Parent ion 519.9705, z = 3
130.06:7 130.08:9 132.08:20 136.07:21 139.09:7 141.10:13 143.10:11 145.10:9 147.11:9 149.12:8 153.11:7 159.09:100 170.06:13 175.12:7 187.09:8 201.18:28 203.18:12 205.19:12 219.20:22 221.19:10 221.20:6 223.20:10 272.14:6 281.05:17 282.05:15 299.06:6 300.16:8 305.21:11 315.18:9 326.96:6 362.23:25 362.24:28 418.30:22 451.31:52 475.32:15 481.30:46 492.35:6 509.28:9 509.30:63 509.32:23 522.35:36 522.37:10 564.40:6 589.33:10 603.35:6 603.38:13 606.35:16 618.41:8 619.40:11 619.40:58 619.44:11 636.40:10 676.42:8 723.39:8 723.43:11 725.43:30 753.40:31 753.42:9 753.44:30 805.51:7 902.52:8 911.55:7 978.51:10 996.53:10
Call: (itraq8)-GFPFWPAK(itraq8)
Chance of being right: 0.99
Other contenders: none close
Modifications: an iTRAQ 8-plex tag on the N-terminus and an iTRAQ 8-plex tag on K8 | Chemical formula: C64[13C]14H112N16[15N]2O15 | Theoretical neutral mass: 1556.8965 Da | Bond coverage: 7 of 7 | Protein match: Zinc finger MYND-type containing 8 (ZMYND8, A0ABI7Y4S9) | Residues: 306-313 | Stretches of unproven order: none
Peak labels:
159.09 → imm. W
305.21 → intact tag
362.23 → b1
451.31 → y1
481.30 → a2
509.30 → b2
522.35 → y2
606.35 → b3
619.40 → y3
753.42 → b4

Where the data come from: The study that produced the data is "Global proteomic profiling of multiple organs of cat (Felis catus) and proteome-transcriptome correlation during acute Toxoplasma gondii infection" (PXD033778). Organism of origin: Felis catus. Sample conditions: time: 7 days post-infection. The peptides result from digestion with trypsin. Tandem mass spectra were obtained on TripleTOF 5600.